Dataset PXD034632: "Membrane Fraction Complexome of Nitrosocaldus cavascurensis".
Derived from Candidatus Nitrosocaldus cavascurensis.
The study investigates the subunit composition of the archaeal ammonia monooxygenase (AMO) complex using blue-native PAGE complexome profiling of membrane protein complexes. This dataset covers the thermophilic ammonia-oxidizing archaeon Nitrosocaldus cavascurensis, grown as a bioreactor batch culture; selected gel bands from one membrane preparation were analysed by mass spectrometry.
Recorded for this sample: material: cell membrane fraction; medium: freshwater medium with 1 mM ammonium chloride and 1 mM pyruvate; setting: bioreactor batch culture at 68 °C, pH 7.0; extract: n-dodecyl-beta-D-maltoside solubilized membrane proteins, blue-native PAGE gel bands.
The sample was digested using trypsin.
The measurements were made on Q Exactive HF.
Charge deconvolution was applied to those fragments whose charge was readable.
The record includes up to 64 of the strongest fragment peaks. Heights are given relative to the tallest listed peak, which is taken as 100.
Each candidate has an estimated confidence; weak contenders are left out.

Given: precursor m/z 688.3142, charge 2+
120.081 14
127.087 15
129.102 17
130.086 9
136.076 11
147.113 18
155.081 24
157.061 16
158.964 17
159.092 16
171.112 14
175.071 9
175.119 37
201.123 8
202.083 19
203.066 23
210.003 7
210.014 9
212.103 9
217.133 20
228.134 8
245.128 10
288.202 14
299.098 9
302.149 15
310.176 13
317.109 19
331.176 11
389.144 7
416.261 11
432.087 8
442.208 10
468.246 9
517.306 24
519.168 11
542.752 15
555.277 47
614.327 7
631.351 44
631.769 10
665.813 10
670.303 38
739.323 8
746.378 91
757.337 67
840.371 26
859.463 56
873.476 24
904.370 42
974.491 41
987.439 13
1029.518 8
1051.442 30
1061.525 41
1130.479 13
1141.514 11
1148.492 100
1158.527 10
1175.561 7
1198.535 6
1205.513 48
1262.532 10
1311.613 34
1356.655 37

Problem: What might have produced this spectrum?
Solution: LGGPFM[Oxidation]SN[Deamidated]SGTYK - 99%

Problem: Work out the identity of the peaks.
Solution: 147.113: y1, 310.176: y2, 468.246: y4, 555.277: y5, 670.303: y6, 757.337: y7, 904.370: y8, 1051.442: y9, 1148.492: y10, 1205.513: y11, 1262.532: y12, 631.769: y12(2+), 171.112: b2, 228.134: b3, 129.102: y1-H2O, 130.086: y1-NH3, 739.323: y7-H2O, 840.371: y8-CH4SO, 987.439: y9-CH4SO, 1130.479: y10-H2O, 1141.514: y11-CH4SO, 1198.535: y12-CH4SO, 212.103: GGP internal, 302.149: GPF internal, 120.081: immonium F, 136.076: immonium Y

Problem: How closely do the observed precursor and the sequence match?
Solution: Taking 688.3136 as the calculated m/z, the error equals +0.9 ppm.